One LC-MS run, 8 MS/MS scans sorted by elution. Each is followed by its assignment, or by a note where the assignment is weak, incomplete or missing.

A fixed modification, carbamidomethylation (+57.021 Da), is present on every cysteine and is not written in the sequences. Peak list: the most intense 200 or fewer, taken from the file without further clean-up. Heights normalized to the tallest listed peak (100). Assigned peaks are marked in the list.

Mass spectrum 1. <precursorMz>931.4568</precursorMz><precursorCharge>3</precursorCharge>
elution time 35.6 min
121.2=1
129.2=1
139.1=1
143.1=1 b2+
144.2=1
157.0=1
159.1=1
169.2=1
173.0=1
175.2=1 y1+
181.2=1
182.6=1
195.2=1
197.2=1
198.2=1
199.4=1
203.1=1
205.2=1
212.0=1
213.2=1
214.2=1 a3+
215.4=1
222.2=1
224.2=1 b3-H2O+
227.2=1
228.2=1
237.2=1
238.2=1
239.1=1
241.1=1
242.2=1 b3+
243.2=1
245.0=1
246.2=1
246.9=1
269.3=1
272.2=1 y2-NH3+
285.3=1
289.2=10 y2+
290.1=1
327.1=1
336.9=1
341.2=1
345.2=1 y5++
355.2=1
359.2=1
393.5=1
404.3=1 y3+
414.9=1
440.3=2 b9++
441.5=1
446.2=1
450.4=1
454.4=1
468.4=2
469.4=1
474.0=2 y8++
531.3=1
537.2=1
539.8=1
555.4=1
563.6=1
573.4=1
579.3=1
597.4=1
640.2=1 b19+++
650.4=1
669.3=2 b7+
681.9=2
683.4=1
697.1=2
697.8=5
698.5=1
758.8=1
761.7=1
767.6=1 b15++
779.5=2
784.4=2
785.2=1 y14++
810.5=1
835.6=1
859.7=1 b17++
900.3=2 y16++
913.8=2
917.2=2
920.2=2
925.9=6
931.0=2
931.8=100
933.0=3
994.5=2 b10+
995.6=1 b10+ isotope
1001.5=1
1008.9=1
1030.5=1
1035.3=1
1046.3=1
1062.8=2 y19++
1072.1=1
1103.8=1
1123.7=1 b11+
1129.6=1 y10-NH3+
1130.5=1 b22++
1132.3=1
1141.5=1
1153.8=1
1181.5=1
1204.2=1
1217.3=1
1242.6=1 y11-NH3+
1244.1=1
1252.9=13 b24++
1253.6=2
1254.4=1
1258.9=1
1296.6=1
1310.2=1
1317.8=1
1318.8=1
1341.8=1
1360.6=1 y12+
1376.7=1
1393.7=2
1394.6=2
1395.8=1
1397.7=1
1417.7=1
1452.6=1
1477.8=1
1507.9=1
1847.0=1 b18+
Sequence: AAVAEARPLDETHATLAEAGEREDNR
Confidence: confident
From protein: SUF system FeS assembly protein (MSMEI_3047, I7G8I2)
Taxon: Mycolicibacterium smegmatis
Residues the ladder does not order: A4-R7, P8-L9, H13-A14, L16-A17, G20-E21

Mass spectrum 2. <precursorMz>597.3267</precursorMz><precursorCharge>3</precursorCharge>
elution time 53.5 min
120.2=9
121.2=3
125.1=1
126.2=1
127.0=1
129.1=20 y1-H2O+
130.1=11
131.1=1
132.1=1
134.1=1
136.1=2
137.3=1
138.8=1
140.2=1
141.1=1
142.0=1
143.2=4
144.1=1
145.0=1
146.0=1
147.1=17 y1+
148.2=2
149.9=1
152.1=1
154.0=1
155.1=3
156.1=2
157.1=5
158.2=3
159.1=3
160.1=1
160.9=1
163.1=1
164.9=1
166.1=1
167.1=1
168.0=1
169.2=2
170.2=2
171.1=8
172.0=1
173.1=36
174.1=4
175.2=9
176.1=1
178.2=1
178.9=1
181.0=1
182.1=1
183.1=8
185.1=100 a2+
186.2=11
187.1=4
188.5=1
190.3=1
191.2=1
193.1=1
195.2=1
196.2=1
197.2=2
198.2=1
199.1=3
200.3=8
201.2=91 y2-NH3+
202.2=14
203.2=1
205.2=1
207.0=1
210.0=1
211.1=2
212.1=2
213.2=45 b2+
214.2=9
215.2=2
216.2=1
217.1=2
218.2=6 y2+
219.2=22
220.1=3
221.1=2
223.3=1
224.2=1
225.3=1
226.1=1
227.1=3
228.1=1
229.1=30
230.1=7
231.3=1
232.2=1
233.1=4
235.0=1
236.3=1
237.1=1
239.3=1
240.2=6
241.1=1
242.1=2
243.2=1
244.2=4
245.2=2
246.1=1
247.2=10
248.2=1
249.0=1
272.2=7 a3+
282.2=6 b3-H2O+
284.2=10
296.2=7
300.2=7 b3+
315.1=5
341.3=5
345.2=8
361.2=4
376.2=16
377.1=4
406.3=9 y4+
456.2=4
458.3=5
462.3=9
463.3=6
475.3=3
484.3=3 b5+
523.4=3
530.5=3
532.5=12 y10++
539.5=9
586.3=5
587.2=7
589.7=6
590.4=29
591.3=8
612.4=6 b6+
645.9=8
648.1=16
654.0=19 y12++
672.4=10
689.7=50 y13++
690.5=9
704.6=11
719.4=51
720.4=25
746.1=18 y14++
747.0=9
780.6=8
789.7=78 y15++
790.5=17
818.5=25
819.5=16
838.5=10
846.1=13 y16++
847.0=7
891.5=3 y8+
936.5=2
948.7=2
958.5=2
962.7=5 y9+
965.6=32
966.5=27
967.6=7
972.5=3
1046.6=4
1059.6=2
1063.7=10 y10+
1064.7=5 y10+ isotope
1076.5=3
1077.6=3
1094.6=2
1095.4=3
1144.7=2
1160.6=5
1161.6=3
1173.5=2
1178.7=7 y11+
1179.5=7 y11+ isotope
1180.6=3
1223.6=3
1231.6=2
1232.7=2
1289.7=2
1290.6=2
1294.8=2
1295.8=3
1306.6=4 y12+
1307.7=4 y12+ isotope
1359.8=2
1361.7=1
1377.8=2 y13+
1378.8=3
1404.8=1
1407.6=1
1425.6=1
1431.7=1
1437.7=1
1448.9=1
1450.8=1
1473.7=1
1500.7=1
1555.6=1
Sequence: VLSLAQDTADRLTSTAK
Confidence: confident
From protein: Cell wall synthesis protein Wag31 (wag31, A0R006)
Taxon: Mycolicibacterium smegmatis
Residues the ladder does not order: D10-T13, S14-T15

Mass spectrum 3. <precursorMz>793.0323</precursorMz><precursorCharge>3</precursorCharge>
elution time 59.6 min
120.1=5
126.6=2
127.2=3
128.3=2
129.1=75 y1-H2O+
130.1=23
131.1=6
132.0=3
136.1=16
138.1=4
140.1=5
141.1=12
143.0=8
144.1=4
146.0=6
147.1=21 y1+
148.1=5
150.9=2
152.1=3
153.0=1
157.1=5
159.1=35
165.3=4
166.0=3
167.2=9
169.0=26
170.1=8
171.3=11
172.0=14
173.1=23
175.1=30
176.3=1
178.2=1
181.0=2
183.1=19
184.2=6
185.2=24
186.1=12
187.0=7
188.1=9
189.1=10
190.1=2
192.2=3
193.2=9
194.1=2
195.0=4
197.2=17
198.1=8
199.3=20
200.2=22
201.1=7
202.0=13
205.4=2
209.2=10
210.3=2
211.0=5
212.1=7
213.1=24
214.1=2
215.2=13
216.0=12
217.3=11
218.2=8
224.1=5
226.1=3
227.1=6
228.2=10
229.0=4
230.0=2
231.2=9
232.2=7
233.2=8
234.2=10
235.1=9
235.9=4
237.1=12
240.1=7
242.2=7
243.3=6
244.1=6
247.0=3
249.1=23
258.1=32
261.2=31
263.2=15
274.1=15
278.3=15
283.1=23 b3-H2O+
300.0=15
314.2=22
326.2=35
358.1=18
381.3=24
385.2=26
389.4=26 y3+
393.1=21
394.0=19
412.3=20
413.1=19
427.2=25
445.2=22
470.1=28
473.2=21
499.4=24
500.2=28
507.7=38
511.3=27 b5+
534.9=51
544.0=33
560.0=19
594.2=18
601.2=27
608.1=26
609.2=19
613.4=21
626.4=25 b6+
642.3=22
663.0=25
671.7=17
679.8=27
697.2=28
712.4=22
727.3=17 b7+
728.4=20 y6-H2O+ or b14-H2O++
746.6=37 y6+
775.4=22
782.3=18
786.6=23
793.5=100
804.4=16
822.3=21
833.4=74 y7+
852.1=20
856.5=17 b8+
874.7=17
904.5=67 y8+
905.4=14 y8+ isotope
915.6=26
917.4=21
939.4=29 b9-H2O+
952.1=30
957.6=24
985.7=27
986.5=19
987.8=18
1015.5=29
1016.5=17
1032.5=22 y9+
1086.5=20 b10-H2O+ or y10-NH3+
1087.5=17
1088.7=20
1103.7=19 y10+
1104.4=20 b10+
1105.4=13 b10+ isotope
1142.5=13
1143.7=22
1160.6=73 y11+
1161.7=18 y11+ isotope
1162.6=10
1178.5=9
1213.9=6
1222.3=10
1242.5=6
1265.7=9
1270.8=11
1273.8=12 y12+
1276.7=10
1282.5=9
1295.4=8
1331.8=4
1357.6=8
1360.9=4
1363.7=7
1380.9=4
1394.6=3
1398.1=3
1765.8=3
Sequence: QGDPLDTETM(ox)IGAQASNDQLEK
Confidence: confident
Residues the ladder does not order: Q1-L5, T9-M10, N17-Q19, L20-E21

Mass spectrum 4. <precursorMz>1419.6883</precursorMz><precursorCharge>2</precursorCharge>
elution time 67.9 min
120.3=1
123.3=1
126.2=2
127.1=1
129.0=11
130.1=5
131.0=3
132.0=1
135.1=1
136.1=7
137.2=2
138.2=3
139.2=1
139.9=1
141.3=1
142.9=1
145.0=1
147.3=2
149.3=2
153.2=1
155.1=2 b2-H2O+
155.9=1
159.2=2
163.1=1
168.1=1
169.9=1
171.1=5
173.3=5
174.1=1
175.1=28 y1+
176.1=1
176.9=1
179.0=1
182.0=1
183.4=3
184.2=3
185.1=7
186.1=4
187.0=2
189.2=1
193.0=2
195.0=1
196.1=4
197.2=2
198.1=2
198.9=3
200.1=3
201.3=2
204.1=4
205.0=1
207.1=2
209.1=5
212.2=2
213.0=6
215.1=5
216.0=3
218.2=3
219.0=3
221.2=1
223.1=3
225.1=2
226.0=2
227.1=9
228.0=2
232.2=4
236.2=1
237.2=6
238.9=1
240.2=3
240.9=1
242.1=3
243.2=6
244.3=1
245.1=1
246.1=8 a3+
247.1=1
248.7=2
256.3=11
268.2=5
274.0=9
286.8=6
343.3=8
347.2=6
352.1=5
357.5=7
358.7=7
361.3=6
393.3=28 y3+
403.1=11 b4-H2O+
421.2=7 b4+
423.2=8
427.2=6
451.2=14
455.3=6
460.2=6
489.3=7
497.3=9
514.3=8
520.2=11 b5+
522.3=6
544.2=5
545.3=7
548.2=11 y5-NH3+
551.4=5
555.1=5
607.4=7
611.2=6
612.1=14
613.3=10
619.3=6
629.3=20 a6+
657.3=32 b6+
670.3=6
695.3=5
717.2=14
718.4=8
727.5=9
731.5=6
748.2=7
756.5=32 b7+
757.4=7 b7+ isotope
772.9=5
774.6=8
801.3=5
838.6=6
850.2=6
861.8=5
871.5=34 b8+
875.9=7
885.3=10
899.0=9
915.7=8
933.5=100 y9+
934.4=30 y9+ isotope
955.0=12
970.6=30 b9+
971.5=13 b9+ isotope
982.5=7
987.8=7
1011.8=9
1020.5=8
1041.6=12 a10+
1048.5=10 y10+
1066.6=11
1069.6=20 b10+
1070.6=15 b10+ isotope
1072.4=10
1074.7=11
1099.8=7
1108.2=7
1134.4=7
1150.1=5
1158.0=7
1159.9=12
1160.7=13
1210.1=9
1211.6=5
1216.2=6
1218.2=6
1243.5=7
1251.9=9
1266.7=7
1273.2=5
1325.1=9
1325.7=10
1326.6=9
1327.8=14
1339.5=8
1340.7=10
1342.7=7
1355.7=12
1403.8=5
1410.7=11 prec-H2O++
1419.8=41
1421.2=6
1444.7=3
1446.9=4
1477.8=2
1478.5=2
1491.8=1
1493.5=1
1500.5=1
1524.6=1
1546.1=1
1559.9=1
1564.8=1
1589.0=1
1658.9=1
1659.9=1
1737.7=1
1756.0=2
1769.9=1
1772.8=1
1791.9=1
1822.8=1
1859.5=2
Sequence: DGTFVHVDVVPETHKEDPTGIGDAFR
Confidence: confident
From protein: Adenosine kinase (MSMEG_4270, A0R059)
Taxon: Mycolicibacterium smegmatis
Residues the ladder does not order: D1-F4, P11-E16, P18-D23, A24-F25

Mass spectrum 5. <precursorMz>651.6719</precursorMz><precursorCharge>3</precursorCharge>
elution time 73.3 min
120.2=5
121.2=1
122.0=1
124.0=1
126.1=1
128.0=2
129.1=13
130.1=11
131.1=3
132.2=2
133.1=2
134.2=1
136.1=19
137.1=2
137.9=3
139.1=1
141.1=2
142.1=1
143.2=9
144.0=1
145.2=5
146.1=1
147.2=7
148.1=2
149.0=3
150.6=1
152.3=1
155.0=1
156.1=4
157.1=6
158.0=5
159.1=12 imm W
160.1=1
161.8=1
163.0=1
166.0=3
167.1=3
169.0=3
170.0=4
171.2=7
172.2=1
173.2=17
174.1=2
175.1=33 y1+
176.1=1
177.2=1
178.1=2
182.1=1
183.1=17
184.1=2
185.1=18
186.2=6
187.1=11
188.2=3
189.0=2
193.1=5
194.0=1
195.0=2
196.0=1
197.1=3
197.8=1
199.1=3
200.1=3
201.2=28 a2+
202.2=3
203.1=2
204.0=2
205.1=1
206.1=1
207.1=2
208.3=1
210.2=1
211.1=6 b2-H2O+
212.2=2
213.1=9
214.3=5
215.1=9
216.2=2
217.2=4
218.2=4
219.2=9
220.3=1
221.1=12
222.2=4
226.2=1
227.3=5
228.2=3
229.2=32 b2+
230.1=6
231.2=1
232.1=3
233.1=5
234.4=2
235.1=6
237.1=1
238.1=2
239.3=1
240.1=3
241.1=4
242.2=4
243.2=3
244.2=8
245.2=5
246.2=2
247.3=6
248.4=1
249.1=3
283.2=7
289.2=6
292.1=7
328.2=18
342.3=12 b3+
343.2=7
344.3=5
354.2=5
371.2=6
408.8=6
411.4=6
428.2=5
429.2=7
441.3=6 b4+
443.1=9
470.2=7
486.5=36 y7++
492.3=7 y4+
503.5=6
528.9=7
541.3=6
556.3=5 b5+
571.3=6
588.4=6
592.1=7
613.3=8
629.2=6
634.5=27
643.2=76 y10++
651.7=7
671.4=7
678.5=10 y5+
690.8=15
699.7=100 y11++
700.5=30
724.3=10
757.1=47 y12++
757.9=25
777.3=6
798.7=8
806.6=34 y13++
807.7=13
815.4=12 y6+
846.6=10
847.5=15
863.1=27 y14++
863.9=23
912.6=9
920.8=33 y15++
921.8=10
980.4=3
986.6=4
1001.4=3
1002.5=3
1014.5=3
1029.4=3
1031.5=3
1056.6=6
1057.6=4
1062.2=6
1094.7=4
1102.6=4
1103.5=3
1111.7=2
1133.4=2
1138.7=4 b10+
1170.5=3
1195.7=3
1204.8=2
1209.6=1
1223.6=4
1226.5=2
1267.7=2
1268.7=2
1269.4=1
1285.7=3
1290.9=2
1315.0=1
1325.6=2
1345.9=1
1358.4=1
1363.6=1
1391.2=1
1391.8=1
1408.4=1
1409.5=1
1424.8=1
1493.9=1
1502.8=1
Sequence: LDLVDIPTDRHWSVMR
Confidence: confident
From protein: Luciferase-like protein (MSMEI_5564, I7GFN4)
Taxon: Mycolicibacterium smegmatis
Residues the ladder does not order: P7-D9, S13-M15

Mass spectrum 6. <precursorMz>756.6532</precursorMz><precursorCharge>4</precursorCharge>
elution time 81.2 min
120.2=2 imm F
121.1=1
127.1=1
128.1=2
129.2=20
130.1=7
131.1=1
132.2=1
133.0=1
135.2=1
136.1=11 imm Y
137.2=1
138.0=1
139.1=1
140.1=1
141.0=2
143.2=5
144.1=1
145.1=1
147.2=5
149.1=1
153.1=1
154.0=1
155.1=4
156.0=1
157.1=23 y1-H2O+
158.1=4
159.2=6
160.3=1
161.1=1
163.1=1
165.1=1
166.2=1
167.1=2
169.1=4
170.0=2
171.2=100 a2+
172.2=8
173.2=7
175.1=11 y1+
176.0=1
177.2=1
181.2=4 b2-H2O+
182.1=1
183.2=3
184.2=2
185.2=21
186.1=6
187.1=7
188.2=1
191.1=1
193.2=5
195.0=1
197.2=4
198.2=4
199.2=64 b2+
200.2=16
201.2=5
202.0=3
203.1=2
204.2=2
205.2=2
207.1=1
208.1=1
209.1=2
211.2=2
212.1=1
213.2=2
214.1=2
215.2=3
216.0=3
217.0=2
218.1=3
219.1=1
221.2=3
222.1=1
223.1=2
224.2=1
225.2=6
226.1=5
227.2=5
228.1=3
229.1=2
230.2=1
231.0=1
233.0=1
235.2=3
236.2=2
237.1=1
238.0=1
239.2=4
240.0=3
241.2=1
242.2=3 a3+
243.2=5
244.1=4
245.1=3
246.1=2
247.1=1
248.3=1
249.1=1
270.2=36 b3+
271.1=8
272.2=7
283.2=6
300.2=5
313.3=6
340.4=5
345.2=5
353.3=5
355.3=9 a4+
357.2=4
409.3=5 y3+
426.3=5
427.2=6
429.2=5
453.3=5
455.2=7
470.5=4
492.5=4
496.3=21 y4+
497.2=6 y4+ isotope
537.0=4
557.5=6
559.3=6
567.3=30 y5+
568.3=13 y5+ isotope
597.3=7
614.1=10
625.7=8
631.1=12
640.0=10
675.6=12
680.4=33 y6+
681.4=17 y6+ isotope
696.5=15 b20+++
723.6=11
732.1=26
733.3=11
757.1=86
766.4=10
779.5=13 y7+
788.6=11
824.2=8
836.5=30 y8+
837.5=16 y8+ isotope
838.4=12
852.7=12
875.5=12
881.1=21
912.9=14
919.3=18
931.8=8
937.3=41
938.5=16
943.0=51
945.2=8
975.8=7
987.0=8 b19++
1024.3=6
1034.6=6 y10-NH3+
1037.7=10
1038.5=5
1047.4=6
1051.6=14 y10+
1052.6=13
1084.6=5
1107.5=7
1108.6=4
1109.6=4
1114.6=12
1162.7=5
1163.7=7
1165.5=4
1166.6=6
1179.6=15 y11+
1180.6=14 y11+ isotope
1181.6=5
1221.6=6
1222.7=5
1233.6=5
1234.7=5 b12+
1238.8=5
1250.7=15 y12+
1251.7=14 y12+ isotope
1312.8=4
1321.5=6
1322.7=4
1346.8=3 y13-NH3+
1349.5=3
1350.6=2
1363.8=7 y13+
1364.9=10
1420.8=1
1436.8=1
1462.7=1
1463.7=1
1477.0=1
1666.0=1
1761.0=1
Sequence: VVALSGGYSRDEANKLLAQNTGVIASFSR
Confidence: confident
From protein: Fructose-bisphosphate aldolase class 1 (MSMEG_3507, A0QY23)
Taxon: Mycolicibacterium smegmatis
Residues the ladder does not order: L4-E12, A13-L16, F27-S28

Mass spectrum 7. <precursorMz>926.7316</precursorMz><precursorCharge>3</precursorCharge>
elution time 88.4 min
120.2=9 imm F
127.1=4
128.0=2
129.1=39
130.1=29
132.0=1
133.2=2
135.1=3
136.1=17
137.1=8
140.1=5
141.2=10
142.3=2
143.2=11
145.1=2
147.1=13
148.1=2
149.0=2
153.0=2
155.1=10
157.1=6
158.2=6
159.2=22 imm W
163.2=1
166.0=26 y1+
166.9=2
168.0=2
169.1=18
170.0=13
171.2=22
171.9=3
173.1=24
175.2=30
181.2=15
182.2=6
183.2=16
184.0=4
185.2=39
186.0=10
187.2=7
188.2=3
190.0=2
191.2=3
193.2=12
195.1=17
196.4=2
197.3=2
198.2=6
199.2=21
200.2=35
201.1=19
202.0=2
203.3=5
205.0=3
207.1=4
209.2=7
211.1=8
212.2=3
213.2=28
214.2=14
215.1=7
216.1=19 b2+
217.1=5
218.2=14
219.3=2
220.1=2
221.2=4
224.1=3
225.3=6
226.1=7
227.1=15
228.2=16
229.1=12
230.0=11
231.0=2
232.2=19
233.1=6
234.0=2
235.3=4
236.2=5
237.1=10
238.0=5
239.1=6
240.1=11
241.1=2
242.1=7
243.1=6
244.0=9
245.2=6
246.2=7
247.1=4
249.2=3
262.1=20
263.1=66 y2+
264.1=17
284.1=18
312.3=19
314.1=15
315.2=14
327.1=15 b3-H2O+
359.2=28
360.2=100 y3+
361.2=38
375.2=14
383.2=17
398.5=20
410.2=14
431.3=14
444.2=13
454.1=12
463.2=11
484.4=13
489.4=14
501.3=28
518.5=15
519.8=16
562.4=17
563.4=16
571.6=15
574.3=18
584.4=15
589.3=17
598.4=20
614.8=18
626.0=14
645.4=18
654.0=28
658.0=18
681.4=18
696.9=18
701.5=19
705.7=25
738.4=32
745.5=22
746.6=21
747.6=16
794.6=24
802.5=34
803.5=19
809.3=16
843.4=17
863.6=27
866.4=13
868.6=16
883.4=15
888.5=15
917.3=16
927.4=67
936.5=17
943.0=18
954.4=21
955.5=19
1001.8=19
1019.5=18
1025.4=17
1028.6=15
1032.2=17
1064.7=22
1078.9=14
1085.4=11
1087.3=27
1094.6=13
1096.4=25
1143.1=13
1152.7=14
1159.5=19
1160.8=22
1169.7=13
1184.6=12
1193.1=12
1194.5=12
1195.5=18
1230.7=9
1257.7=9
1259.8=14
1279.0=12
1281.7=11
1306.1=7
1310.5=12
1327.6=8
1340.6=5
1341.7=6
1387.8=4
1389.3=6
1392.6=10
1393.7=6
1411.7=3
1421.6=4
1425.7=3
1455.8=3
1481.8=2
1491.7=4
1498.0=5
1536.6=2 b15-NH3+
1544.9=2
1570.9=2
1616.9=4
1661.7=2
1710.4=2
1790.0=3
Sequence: QSEPKDDPWGSAPASGSFSGADDEPPF
Confidence: possible

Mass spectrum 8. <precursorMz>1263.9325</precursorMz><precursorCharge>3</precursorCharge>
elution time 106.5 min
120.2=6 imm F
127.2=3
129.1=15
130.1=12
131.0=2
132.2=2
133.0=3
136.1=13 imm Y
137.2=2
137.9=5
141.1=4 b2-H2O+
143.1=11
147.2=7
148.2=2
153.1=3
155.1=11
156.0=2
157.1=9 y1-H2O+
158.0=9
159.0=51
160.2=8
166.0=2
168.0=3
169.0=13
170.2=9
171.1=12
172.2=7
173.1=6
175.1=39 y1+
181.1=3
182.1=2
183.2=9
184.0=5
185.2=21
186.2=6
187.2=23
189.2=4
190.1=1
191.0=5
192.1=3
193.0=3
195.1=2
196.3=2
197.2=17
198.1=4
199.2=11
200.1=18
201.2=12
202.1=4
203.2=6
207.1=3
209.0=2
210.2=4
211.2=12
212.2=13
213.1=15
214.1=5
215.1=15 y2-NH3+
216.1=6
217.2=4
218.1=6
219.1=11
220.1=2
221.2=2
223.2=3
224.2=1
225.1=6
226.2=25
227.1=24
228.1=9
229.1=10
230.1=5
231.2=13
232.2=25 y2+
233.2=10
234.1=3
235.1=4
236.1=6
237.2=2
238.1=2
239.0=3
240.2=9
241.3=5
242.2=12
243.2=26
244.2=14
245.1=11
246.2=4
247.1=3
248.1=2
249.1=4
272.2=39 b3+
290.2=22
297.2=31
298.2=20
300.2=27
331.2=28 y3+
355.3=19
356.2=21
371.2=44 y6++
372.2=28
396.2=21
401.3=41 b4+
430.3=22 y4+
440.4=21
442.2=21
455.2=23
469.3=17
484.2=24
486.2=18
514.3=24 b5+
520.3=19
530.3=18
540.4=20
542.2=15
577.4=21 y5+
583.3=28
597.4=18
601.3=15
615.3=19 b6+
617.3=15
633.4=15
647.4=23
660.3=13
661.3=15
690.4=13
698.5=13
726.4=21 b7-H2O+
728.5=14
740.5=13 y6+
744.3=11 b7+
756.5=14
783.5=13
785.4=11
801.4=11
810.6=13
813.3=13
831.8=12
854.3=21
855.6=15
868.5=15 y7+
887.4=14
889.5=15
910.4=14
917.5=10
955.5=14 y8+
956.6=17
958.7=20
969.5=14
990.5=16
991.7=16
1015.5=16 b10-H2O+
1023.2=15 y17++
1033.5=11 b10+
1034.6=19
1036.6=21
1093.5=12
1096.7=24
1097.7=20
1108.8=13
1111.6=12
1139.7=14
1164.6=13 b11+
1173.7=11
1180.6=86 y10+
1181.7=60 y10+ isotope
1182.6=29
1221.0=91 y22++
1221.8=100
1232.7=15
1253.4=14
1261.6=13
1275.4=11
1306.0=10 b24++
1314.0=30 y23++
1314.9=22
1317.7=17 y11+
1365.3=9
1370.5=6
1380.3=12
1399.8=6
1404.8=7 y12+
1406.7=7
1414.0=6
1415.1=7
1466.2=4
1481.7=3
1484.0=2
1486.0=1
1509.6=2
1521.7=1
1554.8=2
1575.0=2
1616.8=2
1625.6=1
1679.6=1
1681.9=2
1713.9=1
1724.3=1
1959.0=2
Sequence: TGIELTESMAMWPGAAVSGWYFSHPQSQYFVVGR
Confidence: confident
From protein: Methionine synthase (metH, A0QZX6)
Taxon: Mycolicibacterium smegmatis
Residues the ladder does not order: T1-I3, S8-A10, P13-V17, S18-F22, P25-Q26

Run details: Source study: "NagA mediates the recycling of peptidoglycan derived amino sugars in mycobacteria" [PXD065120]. Sample species: Mycolicibacterium smegmatis. Proteins were proteolysed with trypsin. Instrument | Orbitrap Fusion. Fragment m/z values are accurate only to about 0.5.